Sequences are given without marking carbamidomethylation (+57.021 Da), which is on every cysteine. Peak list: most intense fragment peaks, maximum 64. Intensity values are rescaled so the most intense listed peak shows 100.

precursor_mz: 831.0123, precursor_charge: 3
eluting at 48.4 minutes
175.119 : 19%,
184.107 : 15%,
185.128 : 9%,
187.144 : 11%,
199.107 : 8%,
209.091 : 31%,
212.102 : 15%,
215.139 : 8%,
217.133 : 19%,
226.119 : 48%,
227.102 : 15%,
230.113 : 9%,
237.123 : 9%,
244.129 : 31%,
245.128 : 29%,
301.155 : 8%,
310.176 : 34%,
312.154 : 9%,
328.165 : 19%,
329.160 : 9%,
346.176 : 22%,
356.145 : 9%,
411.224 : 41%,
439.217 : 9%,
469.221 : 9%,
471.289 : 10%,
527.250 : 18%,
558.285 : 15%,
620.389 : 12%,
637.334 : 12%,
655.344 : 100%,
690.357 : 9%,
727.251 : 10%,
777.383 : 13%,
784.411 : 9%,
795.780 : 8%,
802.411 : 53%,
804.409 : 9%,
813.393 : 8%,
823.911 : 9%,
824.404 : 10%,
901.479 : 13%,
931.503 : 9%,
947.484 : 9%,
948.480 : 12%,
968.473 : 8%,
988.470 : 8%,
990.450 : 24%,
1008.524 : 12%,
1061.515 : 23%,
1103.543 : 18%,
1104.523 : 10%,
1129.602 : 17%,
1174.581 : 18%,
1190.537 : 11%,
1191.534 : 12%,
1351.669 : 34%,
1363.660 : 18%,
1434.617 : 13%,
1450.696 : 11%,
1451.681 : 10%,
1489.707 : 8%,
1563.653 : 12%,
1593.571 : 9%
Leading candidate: DKSS[Formyl]EESHEDEECVFPFTYK
Match probability: 30%
Next best: DKS[Formyl]SEESHEDEECVFPFTYK (prob. 30%); DKSSEES[Formyl]HEDEECVFPFTYK (prob. 30%); anything else (prob. 10%)
Same sequence; the site is what is uncertain.
Protein's organism: Ovis aries
Matched peaks for the first candidate:
175.119 : 19% "?",
184.107 : 15% "?",
185.128 : 9% "?",
187.144 : 11% "?",
199.107 : 8% "?",
209.091 : 31% "?",
212.102 : 15% "?",
215.139 : 8% "?",
217.133 : 19% "internal-FP-CO",
226.119 : 48% "b2-H2O",
227.102 : 15% "b2-NH3",
230.113 : 9% "?",
237.123 : 9% "?",
244.129 : 31% "b2",
245.128 : 29% "internal-FP",
301.155 : 8% "?",
310.176 : 34% "y2",
312.154 : 9% "?",
328.165 : 19% "internal-PFT-H2O",
329.160 : 9% "?",
346.176 : 22% "internal-PFT",
356.145 : 9% "?",
411.224 : 41% "y3",
439.217 : 9% "?",
469.221 : 9% "?",
471.289 : 10% "?",
527.250 : 18% "?",
558.285 : 15% "y4",
620.389 : 12% "?",
637.334 : 12% "y5-H2O",
655.344 : 100% "y5",
690.357 : 9% "?",
727.251 : 10% "?",
777.383 : 13% "?",
784.411 : 9% "y6-H2O",
795.780 : 8% "b13(2+)",
802.411 : 53% "y6",
804.409 : 9% "?",
813.393 : 8% "?",
823.911 : 9% "?",
824.404 : 10% "?",
901.479 : 13% "y7",
931.503 : 9% "?",
947.484 : 9% "?",
948.480 : 12% "?",
968.473 : 8% "?",
988.470 : 8% "?",
990.450 : 24% "?",
1008.524 : 12% "?",
1061.515 : 23% "y8",
1103.543 : 18% "?",
1104.523 : 10% "?",
1129.602 : 17% "?",
1174.581 : 18% "?",
1190.537 : 11% "y9",
1191.534 : 12% "y9+i",
1351.669 : 34% "?",
1363.660 : 18% "?",
1434.617 : 13% "y11",
1450.696 : 11% "?",
1451.681 : 10% "?",
1489.707 : 8% "?",
1563.653 : 12% "y12",
1593.571 : 9% "?"

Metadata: The sample was prepared from Ovis aries. Sample details: strain: hair sheep. Cleavage enzyme: trypsin. Analysis was carried out on Q Exactive Plus.